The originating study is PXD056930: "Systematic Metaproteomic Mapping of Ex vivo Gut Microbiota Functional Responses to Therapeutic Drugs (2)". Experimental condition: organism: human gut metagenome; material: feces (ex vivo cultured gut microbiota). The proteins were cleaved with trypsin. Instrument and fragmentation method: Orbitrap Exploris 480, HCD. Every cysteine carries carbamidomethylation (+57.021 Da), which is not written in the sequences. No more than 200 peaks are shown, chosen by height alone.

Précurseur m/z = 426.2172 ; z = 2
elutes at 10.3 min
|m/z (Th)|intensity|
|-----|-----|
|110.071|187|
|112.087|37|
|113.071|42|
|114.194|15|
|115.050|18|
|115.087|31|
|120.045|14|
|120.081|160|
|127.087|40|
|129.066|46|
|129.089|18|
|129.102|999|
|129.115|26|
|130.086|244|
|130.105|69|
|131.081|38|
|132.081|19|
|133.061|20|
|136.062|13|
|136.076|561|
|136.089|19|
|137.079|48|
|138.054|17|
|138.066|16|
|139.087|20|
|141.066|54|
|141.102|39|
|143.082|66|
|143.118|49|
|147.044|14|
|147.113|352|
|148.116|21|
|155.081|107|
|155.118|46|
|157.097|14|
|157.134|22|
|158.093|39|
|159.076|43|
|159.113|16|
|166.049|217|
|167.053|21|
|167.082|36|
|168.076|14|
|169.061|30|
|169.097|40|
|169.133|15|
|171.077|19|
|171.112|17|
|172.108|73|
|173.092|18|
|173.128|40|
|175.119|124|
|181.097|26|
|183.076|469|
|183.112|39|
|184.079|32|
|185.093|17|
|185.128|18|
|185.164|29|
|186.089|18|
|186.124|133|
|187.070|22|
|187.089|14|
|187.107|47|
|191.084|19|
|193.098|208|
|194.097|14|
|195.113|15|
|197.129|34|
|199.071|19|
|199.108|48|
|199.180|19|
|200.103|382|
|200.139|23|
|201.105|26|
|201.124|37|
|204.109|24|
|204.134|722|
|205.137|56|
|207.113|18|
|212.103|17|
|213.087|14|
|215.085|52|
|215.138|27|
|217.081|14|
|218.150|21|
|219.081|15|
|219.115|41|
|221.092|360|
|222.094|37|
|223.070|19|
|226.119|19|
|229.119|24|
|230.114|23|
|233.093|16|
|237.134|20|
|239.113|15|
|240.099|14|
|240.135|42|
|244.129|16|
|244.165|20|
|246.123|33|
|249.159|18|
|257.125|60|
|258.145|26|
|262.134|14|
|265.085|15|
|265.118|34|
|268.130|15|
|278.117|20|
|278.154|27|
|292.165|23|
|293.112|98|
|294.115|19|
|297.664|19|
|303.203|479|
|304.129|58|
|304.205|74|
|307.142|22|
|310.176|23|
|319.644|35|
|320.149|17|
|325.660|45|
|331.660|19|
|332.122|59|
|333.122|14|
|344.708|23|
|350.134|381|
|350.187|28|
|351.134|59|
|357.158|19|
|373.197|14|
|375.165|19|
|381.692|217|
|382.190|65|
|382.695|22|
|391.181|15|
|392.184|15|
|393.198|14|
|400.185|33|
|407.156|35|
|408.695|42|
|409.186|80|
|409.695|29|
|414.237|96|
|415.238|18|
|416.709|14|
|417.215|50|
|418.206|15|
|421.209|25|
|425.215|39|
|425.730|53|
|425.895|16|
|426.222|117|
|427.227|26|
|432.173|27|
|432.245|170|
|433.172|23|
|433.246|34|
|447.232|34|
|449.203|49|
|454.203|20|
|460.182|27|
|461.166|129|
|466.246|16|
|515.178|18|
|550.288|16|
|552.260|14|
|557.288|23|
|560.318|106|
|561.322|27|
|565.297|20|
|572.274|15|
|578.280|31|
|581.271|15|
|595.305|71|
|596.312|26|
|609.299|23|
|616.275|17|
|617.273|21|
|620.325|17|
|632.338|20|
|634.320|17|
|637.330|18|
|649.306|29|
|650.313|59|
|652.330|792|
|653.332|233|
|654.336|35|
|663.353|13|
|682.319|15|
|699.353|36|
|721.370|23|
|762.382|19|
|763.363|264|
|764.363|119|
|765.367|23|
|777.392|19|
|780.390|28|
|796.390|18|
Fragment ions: 147.113 -> y1 +K | 204.134 -> y2 +G | 303.203 -> y3 +V | 432.245 -> y4 +E | 595.305 -> y5 +Y | 652.330 -> y6 +G | 780.390 -> y7 +Q | 200.103 -> b2 +AQ | 257.125 -> b3 +G | 129.102 -> y1-H2O | 130.086 -> y1-NH3 | 186.124 -> y2-H2O | 187.107 -> y2-NH3 | 414.237 -> y4-H2O | 578.280 -> y5-NH3 | 634.320 -> y6-H2O | 762.382 -> y7-H2O | 763.363 -> y7-NH3 | 381.692 -> y7-H2O++ | 183.076 -> b2-NH3 | 239.113 -> b3-H2O | 240.099 -> b3-NH3 | 172.108 -> a2 | 417.215 -> precursor-H2O++ | 157.097 -> int(VG) | 158.093 -> int(QG-CO) | 186.089 -> int(QG) | 193.098 -> int(GY-CO) | 201.124 -> int(EV-CO) | 221.092 -> int(GY) | 229.119 -> int(EV) | 265.118 -> int(YE-CO) | 293.112 -> int(YE) | 332.122 -> int(GYE-H2O) | 350.134 -> int(GYE) | 392.184 -> int(YEV) | 449.203 -> int(GYEV) | 136.076 -> imm(Y) | 130.105 -> y1-H2O iso1 | 137.079 -> imm(Y) iso1 | 148.116 -> y1 iso1 | 184.079 -> b2-NH3 iso1 | 201.105 -> b2 iso1 | 205.137 -> y2 iso1 | 222.094 -> int(GY) iso1 | 294.115 -> int(YE) iso1 | 304.205 -> y3 iso1 | 333.122 -> int(GYE-H2O) iso1 | 351.134 -> int(GYE) iso1 | 382.190 -> y7-H2O++ iso1 | 382.695 -> y7-H2O++ iso2 | 415.238 -> y4-H2O iso1 | 433.246 -> y4 iso1 | 596.312 -> y5 iso1 | 653.332 -> y6 iso1 | 654.336 -> y6 iso2 | 764.363 -> y7-NH3 iso1 | 765.367 -> y7-NH3 iso2
Match: AQGYEVGK
Confidence in the match: confident
Not ruled out: none in contention
Modified residues: none
Elemental formula: C37H58N10O13
Theoretical neutral mass: 850.4185 Da
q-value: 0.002
Observed mass: 850.420 Da
Order not shown by the fragments: none